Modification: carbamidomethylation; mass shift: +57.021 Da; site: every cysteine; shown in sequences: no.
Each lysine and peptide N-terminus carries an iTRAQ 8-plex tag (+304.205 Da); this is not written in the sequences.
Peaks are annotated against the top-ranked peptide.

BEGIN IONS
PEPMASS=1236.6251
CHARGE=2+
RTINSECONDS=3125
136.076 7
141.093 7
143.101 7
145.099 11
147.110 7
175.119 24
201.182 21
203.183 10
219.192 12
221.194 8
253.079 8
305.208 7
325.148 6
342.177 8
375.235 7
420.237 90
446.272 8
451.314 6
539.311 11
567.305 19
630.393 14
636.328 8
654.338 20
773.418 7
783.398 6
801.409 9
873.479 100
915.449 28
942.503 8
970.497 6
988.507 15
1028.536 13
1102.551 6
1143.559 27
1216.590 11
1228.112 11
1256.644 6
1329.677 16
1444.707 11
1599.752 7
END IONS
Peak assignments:
m/z 175.119: y1 +R
m/z 375.235: y3 +TV
m/z 446.272: y4 +A
m/z 630.393: y6 +AL
m/z 873.479: y9 +GGE
m/z 988.507: y10 +N[+0.9840]
m/z 1102.551: y11 +N
m/z 1216.590: y12 +N
m/z 1329.677: y13 +I
m/z 1444.707: y14 +D
m/z 420.237: b1 +D
m/z 567.305: b2 +F
m/z 654.338: b3 +S
m/z 801.409: b4 +F
m/z 915.449: b5 +N
m/z 1028.536: b6 +I
m/z 1143.559: b7 +D
m/z 1256.644: b8 +I
m/z 1599.752: b11 +NNN[+0.9840]
m/z 970.497: y10-H2O
m/z 636.328: b3-H2O
m/z 783.398: b4-H2O
m/z 539.311: a2
m/z 773.418: a4
m/z 1228.112: precursor-NH3(2+)
m/z 342.177: INN internal
Possible peptides: {"DFSFNIDINNN[+0.9840]GGEALATVR": "near certain"}
Calculated mass: 2471.2235 Da
Share of listed intensity explained: 79%
Bond coverage: 15 of 19
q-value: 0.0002
Precursor neutral mass: 2471.236 Da
Order not fixed by the main ion series: G12-E14, A15-L16, T18-V19

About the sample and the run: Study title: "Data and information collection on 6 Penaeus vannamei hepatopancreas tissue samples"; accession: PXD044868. The origin of the sample is Penaeus vannamei. Conditions of this sample: material: hepatopancreas; treatment: white spot syndrome virus infection; time: 12 h post infection. Enzymatic digestion was performed using trypsin. The instrument used was Q Exactive HF.